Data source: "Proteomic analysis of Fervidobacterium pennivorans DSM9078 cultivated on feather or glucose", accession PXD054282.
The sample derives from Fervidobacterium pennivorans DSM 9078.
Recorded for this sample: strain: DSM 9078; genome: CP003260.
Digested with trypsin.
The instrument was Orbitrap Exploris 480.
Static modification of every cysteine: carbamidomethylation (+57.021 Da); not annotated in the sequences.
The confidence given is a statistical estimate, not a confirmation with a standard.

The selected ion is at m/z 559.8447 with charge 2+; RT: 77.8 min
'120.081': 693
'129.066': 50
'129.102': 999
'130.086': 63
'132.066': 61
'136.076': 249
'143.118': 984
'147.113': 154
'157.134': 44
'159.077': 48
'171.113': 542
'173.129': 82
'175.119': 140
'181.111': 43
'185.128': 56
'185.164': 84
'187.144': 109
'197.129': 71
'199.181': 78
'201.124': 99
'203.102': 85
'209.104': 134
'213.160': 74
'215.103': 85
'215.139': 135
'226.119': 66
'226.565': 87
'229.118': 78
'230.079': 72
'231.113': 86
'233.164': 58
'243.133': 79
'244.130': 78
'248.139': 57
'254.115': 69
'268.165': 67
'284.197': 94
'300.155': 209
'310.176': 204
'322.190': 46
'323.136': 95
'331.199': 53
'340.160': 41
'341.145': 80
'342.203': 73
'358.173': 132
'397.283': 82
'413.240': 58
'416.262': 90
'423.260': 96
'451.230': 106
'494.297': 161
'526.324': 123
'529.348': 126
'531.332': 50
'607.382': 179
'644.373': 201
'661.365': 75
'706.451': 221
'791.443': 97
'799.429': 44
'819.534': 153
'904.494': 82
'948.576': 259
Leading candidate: AVEIVLAIYK
Confidence in the match: 0.99
Lower-ranked matches: none found
Error: +0.1 ppm; Matched intensity: 52%; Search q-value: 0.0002; Protein match: Dehydrogenase (Ferpe_2053, H9UF06); Organism: Fervidobacterium pennivorans; Order taken from the database: A1-V2
Ions assigned:
129.102 → y1-H2O+
130.086 → y1-NH3+
136.076 → immonium Y
143.118 → a2+
147.113 → y1+
171.113 → b2+
284.197 → int. VLA
300.155 → b3+
310.176 → y2+
342.203 → int. VEI
397.283 → int. IVLA
413.240 → b4+
423.260 → y3+
494.297 → y4+
607.382 → y5+
706.451 → y6+
819.534 → y7+
948.576 → y8+